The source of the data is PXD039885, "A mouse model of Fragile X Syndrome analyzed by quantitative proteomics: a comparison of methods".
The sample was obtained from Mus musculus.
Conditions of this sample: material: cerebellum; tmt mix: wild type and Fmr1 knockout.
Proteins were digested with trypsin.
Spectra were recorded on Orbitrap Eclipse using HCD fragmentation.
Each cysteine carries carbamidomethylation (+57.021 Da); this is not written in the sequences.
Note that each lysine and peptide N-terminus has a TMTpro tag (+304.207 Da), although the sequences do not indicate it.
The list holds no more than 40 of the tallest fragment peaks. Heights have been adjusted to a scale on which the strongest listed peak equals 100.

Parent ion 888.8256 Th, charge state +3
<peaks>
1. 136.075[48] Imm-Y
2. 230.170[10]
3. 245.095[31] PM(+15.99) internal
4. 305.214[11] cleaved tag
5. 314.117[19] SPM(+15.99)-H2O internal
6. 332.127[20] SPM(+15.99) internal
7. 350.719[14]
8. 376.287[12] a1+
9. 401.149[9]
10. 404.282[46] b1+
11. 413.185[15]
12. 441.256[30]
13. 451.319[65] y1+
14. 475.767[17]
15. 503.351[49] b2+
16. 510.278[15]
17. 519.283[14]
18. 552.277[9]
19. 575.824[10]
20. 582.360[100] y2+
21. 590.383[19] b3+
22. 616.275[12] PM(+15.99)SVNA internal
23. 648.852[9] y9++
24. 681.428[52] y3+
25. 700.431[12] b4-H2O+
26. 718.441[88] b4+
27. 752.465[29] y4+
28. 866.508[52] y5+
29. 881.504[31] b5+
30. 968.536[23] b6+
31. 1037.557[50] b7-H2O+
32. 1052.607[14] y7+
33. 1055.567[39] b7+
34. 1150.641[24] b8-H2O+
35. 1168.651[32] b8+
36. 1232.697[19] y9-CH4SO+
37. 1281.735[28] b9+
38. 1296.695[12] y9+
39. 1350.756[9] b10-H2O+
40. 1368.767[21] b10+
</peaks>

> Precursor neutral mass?
The expression (m/z − 1.00728) × 3 evaluates to 2663.455 Da.

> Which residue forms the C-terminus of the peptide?
It is lysine (K).

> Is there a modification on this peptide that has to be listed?
Yes, the peptide is modified: oxidation on M12.

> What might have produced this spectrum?
VVSQYSSLLSPM(+15.99)SVNAVMK
Reliability: 99%
Close rivals: nothing close

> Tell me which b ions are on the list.
b1, b2, b3, b4, b5, b6, b7, b8, b9 and b10.

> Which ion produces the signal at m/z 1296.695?
The identity of the m/z 1296.695 peak is y9+: the last 9 residues (PMSVNAVMK), charge 1+.

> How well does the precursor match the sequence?
The calculated m/z is 888.8247, so the error is +1.0 ppm.